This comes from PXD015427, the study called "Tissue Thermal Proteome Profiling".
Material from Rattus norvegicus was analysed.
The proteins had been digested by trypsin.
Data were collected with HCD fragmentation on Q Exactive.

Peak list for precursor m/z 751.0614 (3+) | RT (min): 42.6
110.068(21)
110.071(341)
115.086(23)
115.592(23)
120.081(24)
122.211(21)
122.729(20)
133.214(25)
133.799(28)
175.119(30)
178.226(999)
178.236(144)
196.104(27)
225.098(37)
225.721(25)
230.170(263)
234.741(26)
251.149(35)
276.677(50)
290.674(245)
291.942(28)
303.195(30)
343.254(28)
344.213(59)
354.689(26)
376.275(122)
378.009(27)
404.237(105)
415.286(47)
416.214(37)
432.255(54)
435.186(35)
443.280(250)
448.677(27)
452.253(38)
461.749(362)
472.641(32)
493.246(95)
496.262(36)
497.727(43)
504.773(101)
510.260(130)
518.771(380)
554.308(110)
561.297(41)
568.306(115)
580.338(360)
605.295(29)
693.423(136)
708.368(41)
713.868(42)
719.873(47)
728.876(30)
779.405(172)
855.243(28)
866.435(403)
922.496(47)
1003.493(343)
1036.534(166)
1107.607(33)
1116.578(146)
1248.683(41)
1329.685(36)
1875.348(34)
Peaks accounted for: 175.119 is y1 +R; 432.255 is y4 +VGT; 561.297 is y5 +E; 708.368 is y6 +F; 354.689 is y6²⁺; 779.405 is y7 +A; 866.435 is y8 +S; 1003.493 is y9 +H; 1116.578 is y10 +L; 1329.685 is y12 +NV; 344.213 is b1 +(tmt)-N; 443.280 is b2 +V; 580.338 is b3 +H; 290.674 is b3²⁺; 693.423 is b4 +I; 404.237 is b5²⁺ +N; 922.496 is b6 +D; 461.749 is b6²⁺; 1036.534 is b7 +N; 518.771 is b7²⁺; 568.306 is b8²⁺ +V; 1248.683 is b9 +L; 493.246 is y9-H2O²⁺; 510.260 is b7-NH3²⁺; 415.286 is a2; 225.098 is internal HS; 251.149 is internal HI; 435.186 is internal SAFE; 110.071 is imm. H; 120.081 is imm. F; 230.170 is cleaved tag
Likeliest peptide: (tmt)-NVHINDNVLHSAFEVGTR - high, 99%
Modifications: a TMT 6/10/11-plex tag on the N-terminus; Formula: C95[13C]4H156N29[15N]O30; Mass error: -3.7 ppm; Intensity explained: 66%; From protein: GDP-L-fucose synthase (Gfus, G3V762); Species: Rattus norvegicus; Precursor neutral mass: 2250.162 Da; Order not shown by the fragments: V15-T17